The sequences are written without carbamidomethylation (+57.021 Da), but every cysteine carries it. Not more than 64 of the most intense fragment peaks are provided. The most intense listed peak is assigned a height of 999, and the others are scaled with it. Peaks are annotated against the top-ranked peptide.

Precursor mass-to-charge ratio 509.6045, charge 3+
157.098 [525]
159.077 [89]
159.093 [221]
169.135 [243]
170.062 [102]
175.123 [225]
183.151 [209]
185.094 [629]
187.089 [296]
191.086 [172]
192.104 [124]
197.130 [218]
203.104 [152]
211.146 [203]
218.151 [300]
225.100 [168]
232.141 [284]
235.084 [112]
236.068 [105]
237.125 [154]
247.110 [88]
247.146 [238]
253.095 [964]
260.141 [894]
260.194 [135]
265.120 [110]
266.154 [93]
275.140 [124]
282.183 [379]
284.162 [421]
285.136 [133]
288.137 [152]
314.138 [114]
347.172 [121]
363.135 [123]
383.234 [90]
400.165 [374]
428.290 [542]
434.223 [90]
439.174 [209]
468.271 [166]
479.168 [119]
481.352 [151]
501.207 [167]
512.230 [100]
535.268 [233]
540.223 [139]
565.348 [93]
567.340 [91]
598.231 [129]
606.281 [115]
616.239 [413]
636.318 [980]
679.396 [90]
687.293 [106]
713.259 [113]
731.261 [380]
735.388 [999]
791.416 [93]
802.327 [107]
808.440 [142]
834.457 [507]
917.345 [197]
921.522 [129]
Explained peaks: none made
Sequences that fit: unidentified
Neutral mass: 1525.792 Da

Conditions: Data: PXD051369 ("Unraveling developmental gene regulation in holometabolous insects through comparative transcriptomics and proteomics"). Sample origin: Bombyx mori. Experimental condition: material: whole animal; time: egg, freshly laid (white); stage: egg. Proteolytic enzyme: trypsin. Precursors were fragmented using HCD; instrument: Orbitrap Exploris 480.